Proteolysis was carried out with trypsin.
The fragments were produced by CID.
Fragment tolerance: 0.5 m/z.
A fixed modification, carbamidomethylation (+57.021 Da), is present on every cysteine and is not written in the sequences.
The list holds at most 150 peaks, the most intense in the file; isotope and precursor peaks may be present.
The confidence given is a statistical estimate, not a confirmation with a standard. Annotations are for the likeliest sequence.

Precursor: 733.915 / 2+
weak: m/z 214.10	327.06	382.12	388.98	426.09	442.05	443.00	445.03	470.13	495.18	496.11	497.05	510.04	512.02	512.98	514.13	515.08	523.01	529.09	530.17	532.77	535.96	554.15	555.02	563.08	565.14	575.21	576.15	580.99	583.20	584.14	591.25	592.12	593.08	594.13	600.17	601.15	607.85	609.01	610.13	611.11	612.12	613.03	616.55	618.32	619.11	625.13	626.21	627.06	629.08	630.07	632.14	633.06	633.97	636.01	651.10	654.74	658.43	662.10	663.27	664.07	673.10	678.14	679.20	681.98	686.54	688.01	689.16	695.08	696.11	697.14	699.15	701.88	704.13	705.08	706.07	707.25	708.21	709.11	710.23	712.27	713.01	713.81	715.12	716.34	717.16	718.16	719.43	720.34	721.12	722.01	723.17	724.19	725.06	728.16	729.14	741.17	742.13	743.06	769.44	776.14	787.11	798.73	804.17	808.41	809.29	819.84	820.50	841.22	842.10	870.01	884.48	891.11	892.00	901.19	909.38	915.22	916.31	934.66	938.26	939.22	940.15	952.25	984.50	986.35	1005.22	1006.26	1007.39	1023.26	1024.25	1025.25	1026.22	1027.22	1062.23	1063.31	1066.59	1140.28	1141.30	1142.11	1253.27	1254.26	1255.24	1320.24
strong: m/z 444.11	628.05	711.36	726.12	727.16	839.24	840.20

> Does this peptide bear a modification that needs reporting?
Nope.

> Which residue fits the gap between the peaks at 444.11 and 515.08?
Gap: 70.97 | Match: alanine (A) | Residue mass: 71.04

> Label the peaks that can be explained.
444.11 y4, 515.08 y5 +A, 629.08 y6 +N, 726.12 y7 +P, 839.24 y8 +I, 938.26 y9 +V, 1140.28 y11 +DS, 442.05 b4, 529.09 b5 +S, 628.05 b6 +V, 741.17 b7 +I, 952.25 b9 +PN, 1023.26 b10 +A, 709.11 y7-NH3, 512.02 b5-NH3, 610.13 b6-H2O, 723.17 b7-H2O, 724.19 b7-NH3, 1006.26 b10-NH3, 600.17 a6, 445.03 y4 iso1, 530.17 b5 iso1, 630.07 y6 iso1, 727.16 y7 iso1, 742.13 b7 iso1, 840.20 y8 iso1, 939.22 y9 iso1

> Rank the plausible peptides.
1. NVLDSVIPNAPSLK [confident]

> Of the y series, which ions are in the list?
y4, y5, y6, y7, y8, y9 and y11.